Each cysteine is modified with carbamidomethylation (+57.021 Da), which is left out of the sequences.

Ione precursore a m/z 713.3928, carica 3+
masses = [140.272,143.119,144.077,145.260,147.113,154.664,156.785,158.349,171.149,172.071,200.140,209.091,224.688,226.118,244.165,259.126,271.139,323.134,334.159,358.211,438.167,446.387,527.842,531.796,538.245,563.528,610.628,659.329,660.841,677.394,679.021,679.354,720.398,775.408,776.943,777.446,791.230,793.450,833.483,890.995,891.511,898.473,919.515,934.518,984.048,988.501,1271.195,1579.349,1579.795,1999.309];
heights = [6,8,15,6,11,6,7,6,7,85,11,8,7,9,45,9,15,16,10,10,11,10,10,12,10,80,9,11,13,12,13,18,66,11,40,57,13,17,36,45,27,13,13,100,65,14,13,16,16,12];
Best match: (+43.01)-QVSDLISVLREANQAINPK (0.90)
PTMs: carbamylation on the N-terminus | Mass error: +3.5 ppm | Bonds covered: 8 of 18 | Neutral mass: 2137.157 Da
Fragment annotation: 934.518 [y17²⁺], 172.071 [b1], 720.398 [y13²⁺], 984.048 [y18²⁺], 777.446 [y14²⁺ 13C], 244.165 [y2], 776.943 [y14²⁺], 833.483 [y15²⁺], 1579.795 [b14-NH3], 271.139 [b2], 144.077 [a1], 147.113 [y1], 358.211 [y3]

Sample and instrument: In terms of species, the sample is from Homo sapiens. Conditions of this sample: strain: NB4; material: cells; medium: RPMI-1640; method: label-free nanoLC-MS/MS, Q Exactive, Top10 HCD. Enzyme used for proteolysis: trypsin. These are HCD spectra.